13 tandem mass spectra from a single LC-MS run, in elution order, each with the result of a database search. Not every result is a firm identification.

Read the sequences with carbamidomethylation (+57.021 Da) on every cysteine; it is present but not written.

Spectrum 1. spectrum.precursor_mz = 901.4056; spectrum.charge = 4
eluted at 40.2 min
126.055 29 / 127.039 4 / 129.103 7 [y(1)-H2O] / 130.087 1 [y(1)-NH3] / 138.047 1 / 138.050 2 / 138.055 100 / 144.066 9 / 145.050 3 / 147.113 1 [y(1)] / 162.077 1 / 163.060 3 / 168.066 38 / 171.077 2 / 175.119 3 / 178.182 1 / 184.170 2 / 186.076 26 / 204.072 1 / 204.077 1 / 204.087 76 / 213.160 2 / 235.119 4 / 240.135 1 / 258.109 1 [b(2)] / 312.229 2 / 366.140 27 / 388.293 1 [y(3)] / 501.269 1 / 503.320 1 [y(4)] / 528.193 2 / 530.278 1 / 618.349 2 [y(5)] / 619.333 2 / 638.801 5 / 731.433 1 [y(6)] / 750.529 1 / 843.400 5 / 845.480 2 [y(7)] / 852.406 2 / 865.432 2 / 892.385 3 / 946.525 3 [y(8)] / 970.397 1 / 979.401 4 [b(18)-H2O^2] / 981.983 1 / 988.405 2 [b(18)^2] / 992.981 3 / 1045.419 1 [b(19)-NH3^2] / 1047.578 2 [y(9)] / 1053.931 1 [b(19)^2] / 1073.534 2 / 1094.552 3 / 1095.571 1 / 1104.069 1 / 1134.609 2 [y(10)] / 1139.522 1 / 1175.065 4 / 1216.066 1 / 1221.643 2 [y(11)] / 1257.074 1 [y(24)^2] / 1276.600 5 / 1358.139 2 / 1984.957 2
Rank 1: EQHQHSDLDSN(+0.98)Q(+0.98)THSAGTMTSSSSTTNIDDLKK
Confidence in the match: 50%
Other possibilities: EQHQ(+0.98)HSDLDSNQ(+0.98)THSAGTMTSSSSTTNIDDLKK (confidence 15%); EQHQ(+0.98)HSDLDSN(+0.98)QTHSAGTMTSSSSTTNIDDLKK (confidence 10%)

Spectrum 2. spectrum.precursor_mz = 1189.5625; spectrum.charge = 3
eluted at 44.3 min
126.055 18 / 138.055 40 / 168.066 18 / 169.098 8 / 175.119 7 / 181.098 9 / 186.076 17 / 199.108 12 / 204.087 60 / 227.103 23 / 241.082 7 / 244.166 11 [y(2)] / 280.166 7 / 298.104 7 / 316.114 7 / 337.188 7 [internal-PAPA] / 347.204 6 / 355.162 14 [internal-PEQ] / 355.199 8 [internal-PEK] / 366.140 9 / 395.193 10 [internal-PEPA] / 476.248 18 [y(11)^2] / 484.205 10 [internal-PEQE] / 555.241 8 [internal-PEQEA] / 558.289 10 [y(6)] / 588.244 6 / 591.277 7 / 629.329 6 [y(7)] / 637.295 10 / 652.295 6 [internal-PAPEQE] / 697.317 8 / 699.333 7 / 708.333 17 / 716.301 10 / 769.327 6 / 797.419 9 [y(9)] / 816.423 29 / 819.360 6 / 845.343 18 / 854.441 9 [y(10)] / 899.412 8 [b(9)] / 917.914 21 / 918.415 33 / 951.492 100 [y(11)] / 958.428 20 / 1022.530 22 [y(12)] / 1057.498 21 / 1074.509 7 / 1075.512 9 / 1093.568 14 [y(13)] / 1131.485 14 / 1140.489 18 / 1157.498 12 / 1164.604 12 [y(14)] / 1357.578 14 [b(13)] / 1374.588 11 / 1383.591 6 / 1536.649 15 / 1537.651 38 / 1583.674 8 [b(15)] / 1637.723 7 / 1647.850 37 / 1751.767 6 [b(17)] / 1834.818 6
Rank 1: AEPEKSEGAAEEQ(+0.98)PEPAPAPEQEAAAPGPAAGGEAPK
Confidence in the match: 85%
Other possibilities: -
Backbone bonds with an ion: 13 of 36 | Order taken from the database: A1-A9, A10-Q13, P14-E15, P16-A17, P18-E23, P29-A30, G32-A35, P36-K37

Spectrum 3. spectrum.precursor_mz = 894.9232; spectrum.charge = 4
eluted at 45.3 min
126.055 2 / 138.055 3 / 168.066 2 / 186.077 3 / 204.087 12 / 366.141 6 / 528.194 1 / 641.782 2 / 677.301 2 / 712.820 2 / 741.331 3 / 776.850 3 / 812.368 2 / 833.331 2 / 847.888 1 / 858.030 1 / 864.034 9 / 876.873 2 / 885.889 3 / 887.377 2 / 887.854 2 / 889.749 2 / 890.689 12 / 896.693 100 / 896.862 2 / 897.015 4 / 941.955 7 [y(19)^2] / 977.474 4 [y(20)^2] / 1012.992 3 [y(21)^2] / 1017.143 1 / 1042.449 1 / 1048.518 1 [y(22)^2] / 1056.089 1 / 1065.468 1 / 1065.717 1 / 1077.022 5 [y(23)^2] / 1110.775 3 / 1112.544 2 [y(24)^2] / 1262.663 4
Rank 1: SSGPPPPSGSSGSEAAAGAAAPASQ(+0.98)HPATGTGAVQTEAMK
Confidence in the match: 25%
Other possibilities: SSGPPPPSGSSGSEAAAGAAAPASQHPATGTGAVQ(+0.98)TEAMK (confidence 25%)

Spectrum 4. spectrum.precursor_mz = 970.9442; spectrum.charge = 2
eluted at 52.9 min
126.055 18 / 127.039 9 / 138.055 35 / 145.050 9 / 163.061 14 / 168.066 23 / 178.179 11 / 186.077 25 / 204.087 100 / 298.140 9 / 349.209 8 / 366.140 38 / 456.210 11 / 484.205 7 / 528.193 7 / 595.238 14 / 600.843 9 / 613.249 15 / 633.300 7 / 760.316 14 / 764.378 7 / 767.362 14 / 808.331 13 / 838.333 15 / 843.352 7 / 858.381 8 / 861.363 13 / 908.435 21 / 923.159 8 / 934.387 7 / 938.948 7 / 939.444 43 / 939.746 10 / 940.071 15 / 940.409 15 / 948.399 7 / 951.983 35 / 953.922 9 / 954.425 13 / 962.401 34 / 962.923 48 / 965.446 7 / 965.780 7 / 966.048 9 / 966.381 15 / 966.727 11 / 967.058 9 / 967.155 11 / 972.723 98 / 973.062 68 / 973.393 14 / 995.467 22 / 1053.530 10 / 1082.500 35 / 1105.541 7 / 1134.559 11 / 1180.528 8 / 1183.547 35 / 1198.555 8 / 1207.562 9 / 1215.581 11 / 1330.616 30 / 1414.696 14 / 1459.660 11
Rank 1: not identified

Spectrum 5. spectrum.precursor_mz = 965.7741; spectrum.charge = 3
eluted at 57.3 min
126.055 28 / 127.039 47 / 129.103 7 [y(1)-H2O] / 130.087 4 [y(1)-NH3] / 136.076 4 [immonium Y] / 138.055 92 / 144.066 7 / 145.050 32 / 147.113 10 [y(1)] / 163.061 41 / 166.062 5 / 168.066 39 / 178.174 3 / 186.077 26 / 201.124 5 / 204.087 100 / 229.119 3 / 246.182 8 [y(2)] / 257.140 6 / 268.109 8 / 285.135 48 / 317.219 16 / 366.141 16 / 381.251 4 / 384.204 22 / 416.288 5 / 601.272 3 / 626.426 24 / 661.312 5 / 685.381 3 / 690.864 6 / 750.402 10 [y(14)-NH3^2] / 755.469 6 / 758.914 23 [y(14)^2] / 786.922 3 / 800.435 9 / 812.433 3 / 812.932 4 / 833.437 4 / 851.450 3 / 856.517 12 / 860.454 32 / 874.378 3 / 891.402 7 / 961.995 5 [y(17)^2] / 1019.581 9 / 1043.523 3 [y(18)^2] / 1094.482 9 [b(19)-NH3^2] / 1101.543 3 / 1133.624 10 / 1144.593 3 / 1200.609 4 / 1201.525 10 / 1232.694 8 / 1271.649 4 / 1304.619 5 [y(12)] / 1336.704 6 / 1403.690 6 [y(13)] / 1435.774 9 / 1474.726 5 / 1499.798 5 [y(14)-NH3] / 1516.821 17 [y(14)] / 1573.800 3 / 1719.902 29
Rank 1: NYM(+15.99)SNPSYNYEIVN(+0.98)RASLACGPMVK
Confidence in the match: 30%
Other possibilities: -

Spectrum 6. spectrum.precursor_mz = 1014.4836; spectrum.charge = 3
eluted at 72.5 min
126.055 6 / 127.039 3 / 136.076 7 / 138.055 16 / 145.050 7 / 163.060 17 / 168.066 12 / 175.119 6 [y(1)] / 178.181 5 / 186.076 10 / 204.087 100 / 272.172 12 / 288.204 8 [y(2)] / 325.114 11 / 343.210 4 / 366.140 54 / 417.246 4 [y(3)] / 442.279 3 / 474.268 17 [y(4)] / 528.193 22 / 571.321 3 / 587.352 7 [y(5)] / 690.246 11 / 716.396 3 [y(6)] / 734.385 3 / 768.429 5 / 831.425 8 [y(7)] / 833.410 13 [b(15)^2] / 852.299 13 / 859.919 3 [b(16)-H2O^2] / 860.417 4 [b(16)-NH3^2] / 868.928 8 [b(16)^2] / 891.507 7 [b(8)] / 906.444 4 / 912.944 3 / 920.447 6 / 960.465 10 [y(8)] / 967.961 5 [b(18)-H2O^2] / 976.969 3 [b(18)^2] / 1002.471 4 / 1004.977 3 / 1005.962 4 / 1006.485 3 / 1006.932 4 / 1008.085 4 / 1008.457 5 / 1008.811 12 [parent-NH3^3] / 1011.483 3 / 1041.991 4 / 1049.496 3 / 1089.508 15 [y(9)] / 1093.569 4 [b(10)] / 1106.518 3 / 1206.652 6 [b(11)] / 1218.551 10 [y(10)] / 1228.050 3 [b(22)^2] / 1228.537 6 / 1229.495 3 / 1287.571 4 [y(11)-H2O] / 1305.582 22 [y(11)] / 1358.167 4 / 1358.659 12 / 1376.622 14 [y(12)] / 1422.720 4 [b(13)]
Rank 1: AVQHLQTISN(+0.98)LSENQ(+0.98)ASEEEDELGELR
Confidence in the match: 60%
Other possibilities: AVQHLQTISN(+0.98)LSEN(+0.98)QASEEEDELGELR (confidence 30%)

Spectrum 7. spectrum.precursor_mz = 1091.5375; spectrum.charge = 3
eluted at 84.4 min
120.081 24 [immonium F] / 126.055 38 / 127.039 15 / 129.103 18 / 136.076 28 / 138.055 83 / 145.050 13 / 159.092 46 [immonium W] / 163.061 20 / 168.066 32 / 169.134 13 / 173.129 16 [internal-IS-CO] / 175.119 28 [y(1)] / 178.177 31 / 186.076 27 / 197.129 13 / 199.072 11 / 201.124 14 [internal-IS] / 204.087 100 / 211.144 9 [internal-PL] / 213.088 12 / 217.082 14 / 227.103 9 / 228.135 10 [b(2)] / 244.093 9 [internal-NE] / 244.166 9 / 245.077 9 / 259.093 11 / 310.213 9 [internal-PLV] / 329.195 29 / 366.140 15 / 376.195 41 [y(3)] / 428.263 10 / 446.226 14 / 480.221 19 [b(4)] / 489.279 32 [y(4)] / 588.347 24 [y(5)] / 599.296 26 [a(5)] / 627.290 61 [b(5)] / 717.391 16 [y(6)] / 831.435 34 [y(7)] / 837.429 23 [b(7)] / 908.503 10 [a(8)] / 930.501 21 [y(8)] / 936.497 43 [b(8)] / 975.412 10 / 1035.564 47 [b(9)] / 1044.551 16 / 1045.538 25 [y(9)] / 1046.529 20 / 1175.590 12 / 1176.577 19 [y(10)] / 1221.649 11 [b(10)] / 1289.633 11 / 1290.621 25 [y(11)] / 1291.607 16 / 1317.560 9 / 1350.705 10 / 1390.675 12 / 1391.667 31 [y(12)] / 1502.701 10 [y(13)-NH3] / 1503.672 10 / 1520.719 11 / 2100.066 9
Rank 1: LNDHFPLVVWQTGSGTQTNMN(+0.98)VNEVISNR isolated at M+1
Confidence in the match: 55%
Other possibilities: LNDHFPLVVWQTGSGTQ(+0.98)TN(+0.98)MNVNEVISNR (confidence 10%); LNDHFPLVVWQTGSGTQ(+0.98)TNMNVNEVISNR isolated at M+1 (confidence 5%); LNDHFPLVVWQ(+0.98)TGSGTQTN(+0.98)MNVNEVISNR (confidence 5%)

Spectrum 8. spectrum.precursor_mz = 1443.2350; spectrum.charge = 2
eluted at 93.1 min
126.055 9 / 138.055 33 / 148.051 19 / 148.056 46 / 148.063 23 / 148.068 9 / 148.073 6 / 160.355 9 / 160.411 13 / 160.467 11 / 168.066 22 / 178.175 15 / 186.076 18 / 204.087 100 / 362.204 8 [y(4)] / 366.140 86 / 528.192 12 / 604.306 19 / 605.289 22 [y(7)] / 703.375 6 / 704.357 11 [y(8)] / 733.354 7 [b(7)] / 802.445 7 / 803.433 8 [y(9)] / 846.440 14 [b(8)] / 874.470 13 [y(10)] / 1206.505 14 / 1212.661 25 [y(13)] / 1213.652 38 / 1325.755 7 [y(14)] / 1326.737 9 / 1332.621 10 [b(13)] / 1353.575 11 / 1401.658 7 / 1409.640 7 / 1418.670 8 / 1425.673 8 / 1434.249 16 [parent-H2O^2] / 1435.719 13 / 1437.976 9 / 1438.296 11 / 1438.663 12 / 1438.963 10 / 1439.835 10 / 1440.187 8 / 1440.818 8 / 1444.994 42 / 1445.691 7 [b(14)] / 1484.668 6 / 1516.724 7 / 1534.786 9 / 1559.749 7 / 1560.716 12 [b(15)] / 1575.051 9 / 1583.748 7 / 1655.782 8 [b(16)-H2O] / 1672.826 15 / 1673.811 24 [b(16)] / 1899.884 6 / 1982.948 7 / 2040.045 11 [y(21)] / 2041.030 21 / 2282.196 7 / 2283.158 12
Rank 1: LQDAFSAIGQ(+0.98)NADLDLPQIAVVGGQ(+0.98)SAGK
Confidence in the match: 50%
Other possibilities: LQDAFSAIGQN(+0.98)ADLDLPQIAVVGGQ(+0.98)SAGK (confidence 35%)

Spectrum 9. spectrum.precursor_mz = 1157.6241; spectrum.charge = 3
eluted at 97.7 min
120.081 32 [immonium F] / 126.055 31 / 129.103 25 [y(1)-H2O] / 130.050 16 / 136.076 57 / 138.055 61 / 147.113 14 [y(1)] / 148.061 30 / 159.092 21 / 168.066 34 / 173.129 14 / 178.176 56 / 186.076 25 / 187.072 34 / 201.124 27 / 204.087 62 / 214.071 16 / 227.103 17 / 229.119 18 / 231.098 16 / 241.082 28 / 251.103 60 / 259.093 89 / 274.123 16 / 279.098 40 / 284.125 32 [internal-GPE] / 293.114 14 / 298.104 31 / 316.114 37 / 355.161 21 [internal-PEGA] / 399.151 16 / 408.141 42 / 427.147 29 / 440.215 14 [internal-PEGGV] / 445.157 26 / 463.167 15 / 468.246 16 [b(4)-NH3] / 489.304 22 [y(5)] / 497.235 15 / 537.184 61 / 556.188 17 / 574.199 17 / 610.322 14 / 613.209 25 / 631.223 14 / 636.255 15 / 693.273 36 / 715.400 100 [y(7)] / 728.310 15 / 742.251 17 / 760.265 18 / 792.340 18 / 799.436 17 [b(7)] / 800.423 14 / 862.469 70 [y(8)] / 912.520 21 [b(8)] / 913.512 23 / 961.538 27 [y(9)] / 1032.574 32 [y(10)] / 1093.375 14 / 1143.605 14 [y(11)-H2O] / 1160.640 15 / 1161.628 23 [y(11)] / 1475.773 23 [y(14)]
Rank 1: IKQDSNLIGPEGGVLSSTVVSQVQ(+0.98)AVFPEGALTK isolated at M+1
Confidence in the match: 85%
Other possibilities: -
Backbone bonds with an ion: 10 of 33 | Order taken from the database: I1-L7, G9-V20, S21-V23, P28-E29, G30-T33

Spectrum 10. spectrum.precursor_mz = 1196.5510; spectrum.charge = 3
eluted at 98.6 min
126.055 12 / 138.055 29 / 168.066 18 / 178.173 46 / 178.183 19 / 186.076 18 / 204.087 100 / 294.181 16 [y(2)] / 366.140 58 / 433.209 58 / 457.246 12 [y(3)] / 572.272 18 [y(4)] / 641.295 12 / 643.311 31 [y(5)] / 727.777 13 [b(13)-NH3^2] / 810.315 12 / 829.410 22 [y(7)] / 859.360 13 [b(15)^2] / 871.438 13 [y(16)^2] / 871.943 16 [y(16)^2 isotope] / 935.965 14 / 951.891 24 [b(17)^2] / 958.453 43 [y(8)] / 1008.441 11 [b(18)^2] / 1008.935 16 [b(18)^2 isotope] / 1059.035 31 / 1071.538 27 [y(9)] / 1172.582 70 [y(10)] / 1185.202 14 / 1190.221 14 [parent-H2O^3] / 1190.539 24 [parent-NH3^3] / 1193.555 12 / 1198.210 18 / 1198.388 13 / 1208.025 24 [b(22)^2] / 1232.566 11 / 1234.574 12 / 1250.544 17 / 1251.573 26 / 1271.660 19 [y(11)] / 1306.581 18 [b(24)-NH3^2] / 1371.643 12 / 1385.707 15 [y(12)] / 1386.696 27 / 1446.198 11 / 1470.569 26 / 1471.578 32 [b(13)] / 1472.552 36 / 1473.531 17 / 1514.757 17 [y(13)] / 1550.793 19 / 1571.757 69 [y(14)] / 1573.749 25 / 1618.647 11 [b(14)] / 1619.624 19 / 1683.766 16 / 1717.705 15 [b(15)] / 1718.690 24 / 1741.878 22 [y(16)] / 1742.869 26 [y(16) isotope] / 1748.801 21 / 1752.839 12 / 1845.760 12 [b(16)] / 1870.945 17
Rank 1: HDSEQDN(+0.98)SDNNTIFVQGLGENVTIESVADYFK isolated at M+1
Confidence in the match: 90%
Other possibilities: -
Backbone bonds with an ion: 17 of 31 | Order taken from the database: H1-I13, S26-V27, F31-K32

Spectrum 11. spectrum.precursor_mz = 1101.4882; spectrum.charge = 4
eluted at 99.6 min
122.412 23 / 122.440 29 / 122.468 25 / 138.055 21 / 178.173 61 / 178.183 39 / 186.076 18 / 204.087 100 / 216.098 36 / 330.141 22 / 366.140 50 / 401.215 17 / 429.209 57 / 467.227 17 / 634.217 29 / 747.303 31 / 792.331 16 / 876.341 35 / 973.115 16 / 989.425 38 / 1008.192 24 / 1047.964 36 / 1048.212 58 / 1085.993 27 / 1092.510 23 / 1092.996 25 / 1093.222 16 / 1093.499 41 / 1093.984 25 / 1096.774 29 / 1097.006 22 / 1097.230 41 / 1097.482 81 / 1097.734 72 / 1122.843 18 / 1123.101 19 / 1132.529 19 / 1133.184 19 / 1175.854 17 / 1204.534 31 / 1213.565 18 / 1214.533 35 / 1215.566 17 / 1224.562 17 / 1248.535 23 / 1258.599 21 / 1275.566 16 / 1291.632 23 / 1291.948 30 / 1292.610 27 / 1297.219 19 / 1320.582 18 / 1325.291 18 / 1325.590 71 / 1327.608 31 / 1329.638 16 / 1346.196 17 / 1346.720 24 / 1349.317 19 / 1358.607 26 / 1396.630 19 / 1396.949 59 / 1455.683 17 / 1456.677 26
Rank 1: no reliable match

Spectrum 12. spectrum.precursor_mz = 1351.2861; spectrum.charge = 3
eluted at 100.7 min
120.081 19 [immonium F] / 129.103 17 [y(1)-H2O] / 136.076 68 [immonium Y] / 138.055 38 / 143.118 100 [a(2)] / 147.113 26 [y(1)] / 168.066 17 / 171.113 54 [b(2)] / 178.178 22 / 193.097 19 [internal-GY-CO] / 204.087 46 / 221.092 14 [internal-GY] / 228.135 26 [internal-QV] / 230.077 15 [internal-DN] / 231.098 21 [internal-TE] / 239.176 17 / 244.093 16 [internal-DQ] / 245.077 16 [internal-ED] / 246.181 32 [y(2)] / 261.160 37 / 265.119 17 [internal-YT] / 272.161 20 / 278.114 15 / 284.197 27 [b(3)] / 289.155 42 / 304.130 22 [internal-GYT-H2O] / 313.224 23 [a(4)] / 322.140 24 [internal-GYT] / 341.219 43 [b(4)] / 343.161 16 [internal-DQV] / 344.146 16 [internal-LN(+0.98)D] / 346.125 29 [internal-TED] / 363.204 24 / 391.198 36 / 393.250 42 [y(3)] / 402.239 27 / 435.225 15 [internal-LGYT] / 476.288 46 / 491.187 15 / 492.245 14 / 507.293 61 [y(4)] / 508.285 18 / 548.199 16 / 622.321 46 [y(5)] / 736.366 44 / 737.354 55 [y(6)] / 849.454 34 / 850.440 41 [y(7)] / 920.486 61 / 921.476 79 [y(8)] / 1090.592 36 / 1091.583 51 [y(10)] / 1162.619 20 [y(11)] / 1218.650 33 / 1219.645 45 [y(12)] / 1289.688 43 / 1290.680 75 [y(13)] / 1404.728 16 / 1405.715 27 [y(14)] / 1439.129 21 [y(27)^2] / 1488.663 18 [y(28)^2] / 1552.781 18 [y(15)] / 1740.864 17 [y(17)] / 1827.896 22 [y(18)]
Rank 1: GILGYTEDQVVSCDFNSN(+0.98)SHSSTFDAGAGIALN(+0.98)DNFVK
Confidence in the match: 45%
Other possibilities: GILGYTEDQVVSCDFN(+0.98)SNSHSSTFDAGAGIALN(+0.98)DNFVK (confidence 40%)

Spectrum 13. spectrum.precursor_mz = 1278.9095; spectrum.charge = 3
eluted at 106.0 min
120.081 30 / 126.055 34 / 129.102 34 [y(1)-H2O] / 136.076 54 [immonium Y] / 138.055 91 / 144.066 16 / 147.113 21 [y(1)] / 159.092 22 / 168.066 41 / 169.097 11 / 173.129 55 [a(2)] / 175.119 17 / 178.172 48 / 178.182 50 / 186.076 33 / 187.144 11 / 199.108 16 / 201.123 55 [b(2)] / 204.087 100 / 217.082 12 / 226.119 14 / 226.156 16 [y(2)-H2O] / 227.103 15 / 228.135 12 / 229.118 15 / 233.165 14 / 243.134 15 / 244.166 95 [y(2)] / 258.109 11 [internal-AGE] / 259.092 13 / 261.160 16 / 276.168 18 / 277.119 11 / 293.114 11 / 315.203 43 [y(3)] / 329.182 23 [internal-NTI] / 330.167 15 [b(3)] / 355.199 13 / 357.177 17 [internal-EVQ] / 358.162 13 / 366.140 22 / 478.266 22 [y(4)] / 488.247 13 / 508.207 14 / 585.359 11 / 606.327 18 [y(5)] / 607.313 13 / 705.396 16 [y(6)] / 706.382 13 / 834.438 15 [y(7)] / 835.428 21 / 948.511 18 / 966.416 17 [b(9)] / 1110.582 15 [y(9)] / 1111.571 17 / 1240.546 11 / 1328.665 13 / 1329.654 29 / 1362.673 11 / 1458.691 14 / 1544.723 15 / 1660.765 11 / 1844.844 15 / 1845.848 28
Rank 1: SIQ(+0.98)YTDAGEYVCTASNTIGQDSQSM(+15.99)YLEVQYAPK
Confidence in the match: 70%
Other possibilities: SIQYTDAGEYVCTASNTIGQDSQSM(+15.99)YLEVQ(+0.98)YAPK (confidence 10%)

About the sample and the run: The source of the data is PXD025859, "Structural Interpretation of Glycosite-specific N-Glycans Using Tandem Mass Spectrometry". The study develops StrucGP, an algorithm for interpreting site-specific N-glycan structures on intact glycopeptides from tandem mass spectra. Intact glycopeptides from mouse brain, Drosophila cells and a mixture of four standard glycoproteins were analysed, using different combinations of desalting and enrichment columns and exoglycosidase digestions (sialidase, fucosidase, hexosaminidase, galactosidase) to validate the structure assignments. Digested with trypsin. Spectra were acquired by HCD fragmentation; the instrument was Orbitrap Fusion Lumos.